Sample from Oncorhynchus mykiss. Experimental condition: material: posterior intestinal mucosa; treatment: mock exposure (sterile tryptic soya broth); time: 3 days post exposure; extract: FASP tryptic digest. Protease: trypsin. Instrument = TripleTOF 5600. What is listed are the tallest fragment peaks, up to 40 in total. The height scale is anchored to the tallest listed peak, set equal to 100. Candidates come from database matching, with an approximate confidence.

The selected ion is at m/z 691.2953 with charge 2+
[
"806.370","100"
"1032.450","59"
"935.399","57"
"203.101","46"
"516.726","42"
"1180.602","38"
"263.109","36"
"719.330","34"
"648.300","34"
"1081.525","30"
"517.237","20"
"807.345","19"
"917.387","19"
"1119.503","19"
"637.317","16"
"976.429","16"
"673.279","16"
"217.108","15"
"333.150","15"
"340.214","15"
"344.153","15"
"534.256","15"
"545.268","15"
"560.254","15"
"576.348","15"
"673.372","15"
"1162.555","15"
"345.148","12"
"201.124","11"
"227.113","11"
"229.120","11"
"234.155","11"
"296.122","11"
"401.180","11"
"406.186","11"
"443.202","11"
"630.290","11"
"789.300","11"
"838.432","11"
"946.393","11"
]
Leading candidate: FDSPESANQAC[Carbamidomethyl]R (99%)
Mods: carbamidomethylation on C11 | Chemical formula: C55H84N18O22S | Theoretical neutral mass: 1380.5728 Da | Precursor mass error: +2.3 ppm | Explained intensity: 50% | Bond coverage: 8 of 11 | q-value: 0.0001 | Order not fixed by the main ion series: F1-D2, A10-R12
Peaks accounted for:
[
"806.370","100" y7
"1032.450","59" y9
"935.399","57" y8
"203.101","46" unknown
"516.726","42" y9++
"1180.602","38" unknown
"263.109","36" b2
"719.330","34" y6
"648.300","34" y5
"1081.525","30" unknown
"517.237","20" unknown
"807.345","19" unknown
"917.387","19" y8-H2O
"1119.503","19" y10
"637.317","16" unknown
"976.429","16" unknown
"673.279","16" unknown
"217.108","15" unknown
"333.150","15" unknown
"340.214","15" unknown
"344.153","15" unknown
"534.256","15" y4
"545.268","15" unknown
"560.254","15" y10++
"576.348","15" unknown
"673.372","15" unknown
"1162.555","15" unknown
"345.148","12" unknown
"201.124","11" unknown
"227.113","11" unknown
"229.120","11" unknown
"234.155","11" unknown
"296.122","11" unknown
"401.180","11" internal SANQ
"406.186","11" y3
"443.202","11" unknown
"630.290","11" unknown
"789.300","11" unknown
"838.432","11" unknown
"946.393","11" unknown
]